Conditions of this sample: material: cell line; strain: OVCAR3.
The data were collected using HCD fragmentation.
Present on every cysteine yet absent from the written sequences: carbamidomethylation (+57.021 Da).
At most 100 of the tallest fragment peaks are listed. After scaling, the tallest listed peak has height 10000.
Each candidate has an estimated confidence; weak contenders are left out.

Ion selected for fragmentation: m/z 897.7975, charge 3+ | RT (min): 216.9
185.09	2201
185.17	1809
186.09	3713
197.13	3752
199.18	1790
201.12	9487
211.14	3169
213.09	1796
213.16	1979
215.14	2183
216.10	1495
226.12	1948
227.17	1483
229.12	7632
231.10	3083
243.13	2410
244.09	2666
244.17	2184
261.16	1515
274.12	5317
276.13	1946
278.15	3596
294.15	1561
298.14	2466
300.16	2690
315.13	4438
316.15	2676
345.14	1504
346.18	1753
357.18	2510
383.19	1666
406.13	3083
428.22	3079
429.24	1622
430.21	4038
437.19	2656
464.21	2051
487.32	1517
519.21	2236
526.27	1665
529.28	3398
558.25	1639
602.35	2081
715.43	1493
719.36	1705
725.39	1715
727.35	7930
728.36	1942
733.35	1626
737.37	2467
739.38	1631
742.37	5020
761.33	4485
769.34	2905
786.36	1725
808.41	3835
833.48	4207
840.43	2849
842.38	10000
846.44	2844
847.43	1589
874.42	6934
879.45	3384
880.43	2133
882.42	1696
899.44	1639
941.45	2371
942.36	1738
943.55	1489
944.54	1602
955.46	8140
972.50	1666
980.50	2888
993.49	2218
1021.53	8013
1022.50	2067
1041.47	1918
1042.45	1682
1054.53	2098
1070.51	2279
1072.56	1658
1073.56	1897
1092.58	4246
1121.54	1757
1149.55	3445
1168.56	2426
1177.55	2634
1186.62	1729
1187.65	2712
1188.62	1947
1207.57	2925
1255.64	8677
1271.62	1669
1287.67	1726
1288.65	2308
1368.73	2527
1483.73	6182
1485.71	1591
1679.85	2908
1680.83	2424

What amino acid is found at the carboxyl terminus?
Lysine, written K.

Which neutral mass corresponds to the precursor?
M = (m/z − 1.00728) × 3 = 2690.371 Da.

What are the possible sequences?
1. DLAGNSEVILPVPAFNVIN(deam)GGSHAGNK	very strong, 99%

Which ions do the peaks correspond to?
a2 201.12; b2 229.12; y2 261.16; b3 300.16; b4 357.18; internal-SEVI 429.24; internal-PAFN 430.21; y5 526.27; internal-PAFNV 529.28; b6 558.25; y8 727.35; y15++ 742.37; b8-NH3 769.34; b8 786.36; y17++ 840.43; y9 842.38; b9-NH3 882.42; b9 899.44; y10 955.46; y11 1054.53; y12 1168.56; y15 1483.73; y17 1679.85

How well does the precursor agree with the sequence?
The m/z calculates to 897.7961, so the error is +1.6 ppm.

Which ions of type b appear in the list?
b2, b3, b4, b6, b8 and b9.

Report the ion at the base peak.
Peak at m/z 842.38, assigned y9: the last 9 residues (NGGSHAGNK), charge 1+.

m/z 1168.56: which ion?
m/z: 1168.56 | Ion: y12 | Description: the last 12 residues (NVINGGSHAGNK), charge 1+